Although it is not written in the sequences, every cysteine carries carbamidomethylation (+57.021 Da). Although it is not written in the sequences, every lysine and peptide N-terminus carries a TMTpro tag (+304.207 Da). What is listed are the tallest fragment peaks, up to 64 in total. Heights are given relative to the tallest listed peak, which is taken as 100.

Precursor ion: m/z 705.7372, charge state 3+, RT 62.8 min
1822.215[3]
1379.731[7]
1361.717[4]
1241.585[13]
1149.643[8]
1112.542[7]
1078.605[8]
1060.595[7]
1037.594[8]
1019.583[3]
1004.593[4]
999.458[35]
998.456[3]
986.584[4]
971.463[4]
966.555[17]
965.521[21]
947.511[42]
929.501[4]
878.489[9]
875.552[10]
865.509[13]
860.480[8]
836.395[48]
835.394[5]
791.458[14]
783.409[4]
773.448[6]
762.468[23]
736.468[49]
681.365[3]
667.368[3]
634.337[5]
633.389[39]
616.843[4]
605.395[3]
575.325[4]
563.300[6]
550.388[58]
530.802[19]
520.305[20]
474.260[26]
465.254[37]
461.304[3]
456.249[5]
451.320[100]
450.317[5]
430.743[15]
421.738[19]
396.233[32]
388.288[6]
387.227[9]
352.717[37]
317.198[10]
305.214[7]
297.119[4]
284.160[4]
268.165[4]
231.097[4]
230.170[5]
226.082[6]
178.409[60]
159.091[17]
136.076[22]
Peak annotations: 451.320 [y1] | 550.388 [y2] | 736.468 [y3] | 865.509 [y4] | 966.555 [y5] | 1037.594 [y6] | 520.305 [b3] | 633.389 [b4] | 791.458 [b6] | 878.489 [b7] | 965.521 [b8] | 1078.605 [b9] | 1149.643 [b10] | 1379.731 [b12] | 1019.583 [y6-H2O] | 773.448 [b6-H2O] | 860.480 [b7-H2O] | 947.511 [b8-H2O] | 1060.595 [b9-H2O] | 1361.717 [b12-H2O] | 605.395 [a4] | 231.097 [internal-TE] | 159.091 [immonium W] | 305.214 [cleaved tag]
Candidate: GSAIASSSLATEWVK
Match probability: 0.99
Modifications: only the fixed ones
Precursor error: +1.4 ppm
Share of listed intensity explained: 48%
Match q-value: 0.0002
Protein: Iron-sulfur cluster assembly enzyme ISCU (ISCU, Q9H1K1)
Position in protein: 96-110
Taxon: Homo sapiens
Measured neutral mass: 2114.190 Da
Cleavage: one end was not made by the enzyme
Stretches of unproven order: G1-A3, A5-S6

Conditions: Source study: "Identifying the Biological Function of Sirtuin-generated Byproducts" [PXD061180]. Species: Homo sapiens. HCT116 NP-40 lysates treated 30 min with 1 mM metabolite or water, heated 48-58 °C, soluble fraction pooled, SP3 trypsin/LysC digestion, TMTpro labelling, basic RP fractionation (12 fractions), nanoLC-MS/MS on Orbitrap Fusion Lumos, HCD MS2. Proteins were cut into peptides with trypsin. The fragmentation method was HCD, and the measurements were made on Orbitrap Fusion Lumos.